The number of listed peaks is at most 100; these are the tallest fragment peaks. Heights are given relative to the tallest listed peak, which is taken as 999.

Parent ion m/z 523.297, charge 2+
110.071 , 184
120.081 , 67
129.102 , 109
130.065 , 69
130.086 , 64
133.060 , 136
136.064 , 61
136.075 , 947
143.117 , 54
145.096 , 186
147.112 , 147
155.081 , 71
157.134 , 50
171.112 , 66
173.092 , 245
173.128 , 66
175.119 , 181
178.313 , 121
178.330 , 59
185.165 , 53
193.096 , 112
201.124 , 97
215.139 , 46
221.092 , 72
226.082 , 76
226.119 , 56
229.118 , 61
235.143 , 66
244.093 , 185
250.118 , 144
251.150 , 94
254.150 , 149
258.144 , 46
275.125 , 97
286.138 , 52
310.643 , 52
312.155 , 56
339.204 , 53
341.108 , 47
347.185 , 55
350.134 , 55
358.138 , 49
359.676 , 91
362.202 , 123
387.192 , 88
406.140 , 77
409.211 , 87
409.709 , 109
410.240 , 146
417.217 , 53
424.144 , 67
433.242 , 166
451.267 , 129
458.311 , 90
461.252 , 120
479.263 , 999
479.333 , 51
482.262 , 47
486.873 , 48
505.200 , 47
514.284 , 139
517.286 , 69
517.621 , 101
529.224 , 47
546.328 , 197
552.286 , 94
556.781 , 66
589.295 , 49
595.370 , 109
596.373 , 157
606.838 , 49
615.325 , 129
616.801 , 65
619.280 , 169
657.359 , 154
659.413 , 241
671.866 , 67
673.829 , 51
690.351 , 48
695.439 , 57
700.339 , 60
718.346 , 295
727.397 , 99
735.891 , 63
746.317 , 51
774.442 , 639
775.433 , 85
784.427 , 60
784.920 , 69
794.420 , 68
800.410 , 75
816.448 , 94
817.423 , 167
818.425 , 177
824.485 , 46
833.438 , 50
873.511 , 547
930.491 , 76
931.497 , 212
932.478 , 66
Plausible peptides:
1) ATVDLLASQK (99%)
Molecular formula: C45H80N12O16 | Monoisotopic mass: 1044.5815 Da | Intensity explained: 33% | Order taken from the database: A1-T2, S8-Q9
Labelled peaks:
- y1-H2O, 129.102
- y1-NH3, 130.086
- a2, 145.096
- y1, 147.112
- b2-H2O, 155.081
- b2, 173.092
- b3-H2O, 254.150
- y2-NH3, 258.144
- y3, 362.202
- b4, 387.192
- y4, 433.242
- y9-NH3(2+), 479.263
- b5-H2O, 482.262
- y5, 546.328
- y6, 659.413
- y7, 774.442
- y8, 873.511

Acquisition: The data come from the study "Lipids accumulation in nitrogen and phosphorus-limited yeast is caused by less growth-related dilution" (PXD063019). The study covers Yarrowia lipolytica and Rhodotorula toruloides. Recorded for this sample: strain: IFO0880; material: cells; method: label-free data-dependent acquisition, Orbitrap Fusion Lumos. Cleavage enzyme: trypsin. Fragmented by HCD.